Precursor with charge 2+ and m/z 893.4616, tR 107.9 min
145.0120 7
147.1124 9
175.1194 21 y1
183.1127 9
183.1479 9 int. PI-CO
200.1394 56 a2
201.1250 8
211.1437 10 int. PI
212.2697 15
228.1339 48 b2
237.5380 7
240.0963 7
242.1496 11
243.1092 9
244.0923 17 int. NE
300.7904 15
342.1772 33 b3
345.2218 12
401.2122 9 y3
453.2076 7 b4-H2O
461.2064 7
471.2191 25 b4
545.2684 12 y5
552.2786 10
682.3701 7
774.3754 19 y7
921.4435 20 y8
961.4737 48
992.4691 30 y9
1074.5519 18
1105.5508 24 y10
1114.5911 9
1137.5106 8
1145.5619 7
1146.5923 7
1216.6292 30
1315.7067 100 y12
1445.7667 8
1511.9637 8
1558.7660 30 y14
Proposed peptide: [Carbamidomethyl]-VANEPILAFTQGSPER (moderate)
Neutral mass: 1784.909 Da

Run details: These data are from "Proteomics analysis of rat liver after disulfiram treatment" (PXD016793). Source species: Rattus norvegicus. Sample details: strain: Sprague-Dawley; material: liver; treatment: disulfiram; dose: 100 mg/kg body weight; medium: standard diet; time: 12 weeks. The digestion used trypsin. These are HCD spectra acquired on Q Exactive.